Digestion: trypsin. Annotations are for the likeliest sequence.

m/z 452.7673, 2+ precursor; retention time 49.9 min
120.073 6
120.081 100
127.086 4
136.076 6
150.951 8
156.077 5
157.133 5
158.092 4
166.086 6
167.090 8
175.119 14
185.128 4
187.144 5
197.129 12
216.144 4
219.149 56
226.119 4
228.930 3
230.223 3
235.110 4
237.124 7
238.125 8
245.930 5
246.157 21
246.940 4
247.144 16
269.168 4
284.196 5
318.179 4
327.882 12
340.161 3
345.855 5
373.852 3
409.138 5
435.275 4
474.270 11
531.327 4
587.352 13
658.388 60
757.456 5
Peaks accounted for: [(175.119, "y1 +R"), (246.157, "y2 +A"), (474.270, "y4 +VE"), (587.352, "y5 +I"), (658.388, "y6 +A"), (757.456, "y7 +V"), (247.144, "b2 +FV"), (318.179, "b3 +A"), (158.092, "y1-NH3"), (219.149, "a2"), (157.133, "internal AI-CO"), (185.128, "internal AI"), (284.196, "internal VAI"), (120.081, "F immonium")]
Proposed peptide: FVAIVEAR (almost certain, 99%)
Calculated monoisotopic mass: 903.5178 Da; Precursor error: +2.5 ppm; Bond coverage: 6 of 7; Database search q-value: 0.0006; Measured neutral mass: 903.520 Da; Stretches of unproven order: V5-E6